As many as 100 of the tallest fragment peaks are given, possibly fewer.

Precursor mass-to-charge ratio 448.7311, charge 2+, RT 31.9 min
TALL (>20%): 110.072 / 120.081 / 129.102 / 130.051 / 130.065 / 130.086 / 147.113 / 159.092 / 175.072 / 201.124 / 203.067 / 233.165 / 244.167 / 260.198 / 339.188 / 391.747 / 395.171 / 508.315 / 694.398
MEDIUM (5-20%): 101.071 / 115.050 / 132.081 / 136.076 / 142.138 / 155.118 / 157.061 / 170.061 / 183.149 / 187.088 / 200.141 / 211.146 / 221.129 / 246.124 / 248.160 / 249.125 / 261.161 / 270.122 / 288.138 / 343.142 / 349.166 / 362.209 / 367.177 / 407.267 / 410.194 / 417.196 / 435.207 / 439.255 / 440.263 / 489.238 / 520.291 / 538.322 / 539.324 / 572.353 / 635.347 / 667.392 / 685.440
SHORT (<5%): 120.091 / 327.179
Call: DSWTFLK, probability 98%
PTMs: none | Formula: C43H61N9O12 | Mass error: +4.1 ppm | Bond coverage: 5 of 6 | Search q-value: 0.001 | Precursor neutral mass: 895.448 Da | Order not shown by the fragments: D1-S2
Peak identities: 120.081 [immonium F], 159.092 [immonium W], 175.072 [a2], 147.113 [y1], 508.315 [y4], 260.198 [y2], 129.102 [y1-H2O], 130.086 [y1-NH3], 694.398 [y5], 203.067 [b2], 339.188 [y5-NH3^2], 233.165 [int(FL-CO)], 407.267 [y3], 249.125 [int(TF)], 417.196 [int(WTF-H2O)], 221.129 [int(TF-CO)], 362.209 [int(TFL)], 435.207 [int(WTF)], 288.138 [int(WT)], 261.161 [int(FL)]

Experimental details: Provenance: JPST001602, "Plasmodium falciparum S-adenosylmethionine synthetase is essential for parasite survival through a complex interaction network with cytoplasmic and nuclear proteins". Sample conditions: organism: Plasmodium falciparum; strain: NF54; extract: streptavidin pull-down of biotinylated proteins; method: nanoLC-MS/MS Orbitrap Exploris 480 DDA positive mode. Cleavage enzyme: trypsin. Ions fragmented via HCD.